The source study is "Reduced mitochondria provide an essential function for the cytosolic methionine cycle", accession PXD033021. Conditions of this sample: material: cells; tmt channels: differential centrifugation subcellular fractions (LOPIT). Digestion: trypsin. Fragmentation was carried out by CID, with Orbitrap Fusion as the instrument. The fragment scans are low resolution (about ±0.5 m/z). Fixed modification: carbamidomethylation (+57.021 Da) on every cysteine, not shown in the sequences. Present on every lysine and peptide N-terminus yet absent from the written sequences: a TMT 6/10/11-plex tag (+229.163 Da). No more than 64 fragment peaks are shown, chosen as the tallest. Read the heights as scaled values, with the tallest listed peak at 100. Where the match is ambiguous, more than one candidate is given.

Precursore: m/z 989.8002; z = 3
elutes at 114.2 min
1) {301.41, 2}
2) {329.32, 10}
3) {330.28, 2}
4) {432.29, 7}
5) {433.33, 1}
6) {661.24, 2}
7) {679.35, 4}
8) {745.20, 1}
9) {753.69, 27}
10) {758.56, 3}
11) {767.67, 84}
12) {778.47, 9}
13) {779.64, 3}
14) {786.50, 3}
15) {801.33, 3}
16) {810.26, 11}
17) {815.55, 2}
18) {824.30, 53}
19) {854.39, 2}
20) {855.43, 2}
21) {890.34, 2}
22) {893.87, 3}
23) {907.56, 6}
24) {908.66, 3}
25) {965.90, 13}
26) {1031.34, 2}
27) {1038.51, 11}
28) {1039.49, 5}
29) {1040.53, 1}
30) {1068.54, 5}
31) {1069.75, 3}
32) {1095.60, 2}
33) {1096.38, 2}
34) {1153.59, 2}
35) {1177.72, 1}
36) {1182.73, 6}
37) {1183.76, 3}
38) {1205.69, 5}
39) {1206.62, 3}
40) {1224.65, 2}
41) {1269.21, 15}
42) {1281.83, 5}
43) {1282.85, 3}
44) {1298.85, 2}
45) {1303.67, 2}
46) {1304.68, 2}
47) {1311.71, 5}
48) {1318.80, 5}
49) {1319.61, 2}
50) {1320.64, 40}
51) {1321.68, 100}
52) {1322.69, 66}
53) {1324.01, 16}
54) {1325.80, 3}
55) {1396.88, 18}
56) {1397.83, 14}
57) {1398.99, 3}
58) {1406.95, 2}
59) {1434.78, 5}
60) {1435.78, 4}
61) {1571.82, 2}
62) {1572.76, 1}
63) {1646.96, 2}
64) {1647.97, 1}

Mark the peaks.
432.29 y4, 778.47 y7, 907.56 y8, 1038.51 y9, 1153.59 y10, 1224.65 y11, 1321.68 y12, 1434.78 y13, 1571.82 y14, 786.50 y14(2+), 329.32 b1, 1182.73 b9, 1281.83 b10, 1396.88 b11, 767.67 b12(2+), 1646.96 b13, 824.30 b13(2+), 965.90 b16(2+), 758.56 b12-H2O(2+), 301.41 a1, 433.33 y4 13C, 779.64 y7 13C, 908.66 y8 13C, 1039.49 y9 13C, 1183.76 b9 13C, 1282.85 b10 13C, 1322.69 y12 13C, 1397.83 b11 13C, 1435.78 y13 13C, 1572.76 y14 13C, 1647.97 b13 13C

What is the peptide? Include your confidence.
VPGPVVECDVDHIPADMEACDIGSR
Match confidence: 99%

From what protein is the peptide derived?
Phosphoglycerate kinase (PGK, A0SNX2), residues 278 to 302.

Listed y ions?
y4, y7, y8, y9, y10, y11, y12, y13 and y14.

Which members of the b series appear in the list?
b1, b9, b10, b11, b12, b13 and b16.

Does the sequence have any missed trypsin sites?
Zero.